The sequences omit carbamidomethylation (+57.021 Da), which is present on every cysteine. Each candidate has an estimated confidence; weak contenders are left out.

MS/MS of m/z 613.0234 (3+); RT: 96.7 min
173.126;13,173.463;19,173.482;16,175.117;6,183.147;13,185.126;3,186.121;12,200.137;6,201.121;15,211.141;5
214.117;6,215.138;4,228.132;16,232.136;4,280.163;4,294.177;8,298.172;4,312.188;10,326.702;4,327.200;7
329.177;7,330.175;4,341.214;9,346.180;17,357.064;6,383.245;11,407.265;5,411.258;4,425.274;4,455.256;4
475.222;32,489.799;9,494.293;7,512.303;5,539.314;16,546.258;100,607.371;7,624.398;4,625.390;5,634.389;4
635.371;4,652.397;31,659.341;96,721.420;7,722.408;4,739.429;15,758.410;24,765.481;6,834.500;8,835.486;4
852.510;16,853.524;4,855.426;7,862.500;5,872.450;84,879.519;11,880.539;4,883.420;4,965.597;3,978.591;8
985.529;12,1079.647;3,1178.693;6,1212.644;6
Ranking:
1. LSPITINLINVLAENGR: 99%
Modified residues: none
Formula: C81H141N23O25
Calculated mass: 1836.0469 Da
Precursor mass error: +0.8 ppm
Bonds covered: 15 of 16
Protein match: ATP synthase peripheral stalk subunit OSCP, mitochondrial (ROHU_018661, A0A498NAQ8)
Position in protein: 98-114
Organism: Labeo rohita
Observed mass: 1836.048 Da
Order taken from the database: L1-S2
Peaks accounted for: 173.126 = a2, 175.117 = y1, 183.147 = int. PI-CO, 185.126 = int. LA, 186.121 = int. NV-CO, 200.137 = int. IN-CO, 201.121 = b2, 211.141 = int. PI, 214.117 = int. NV, 215.138 = int. IT, 228.132 = int. IN, 232.136 = y2, 280.163 = b3-H2O, 294.177 = int. PIT-H2O, 298.172 = b3, 312.188 = int. PIT, 327.200 = int. INV, 329.177 = int. TIN, 330.175 = y6++, 341.214 = int. INL, 346.180 = y3, 411.258 = b4, 425.274 = int. PITI, 455.256 = int. NLIN, 475.222 = y4, 494.293 = b5-H2O, 512.303 = b5, 539.314 = int. PITIN, 546.258 = y5, 607.371 = b6-H2O, 625.390 = b6, 652.397 = int. PITINL, 659.341 = y6, 721.420 = b7-H2O, 722.408 = b7-NH3, 739.429 = b7, 758.410 = y7, 834.500 = b8-H2O, 835.486 = b8-NH3, 852.510 = b8, 855.426 = y8-NH3, 872.450 = y8, 965.597 = b9, 985.529 = y9, 1079.647 = b10, 1178.693 = b11, 1212.644 = y11

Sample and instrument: The material is from Labeo rohita. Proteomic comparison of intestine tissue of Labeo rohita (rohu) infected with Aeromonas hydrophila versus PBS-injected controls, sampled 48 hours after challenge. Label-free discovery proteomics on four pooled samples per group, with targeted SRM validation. Recorded for this sample: material: intestine tissue; treatment: vehicle (PBS injection); time: 48 hours post infection. The sample was digested using trypsin. Spectra from Orbitrap Fusion, fragmentation method HCD.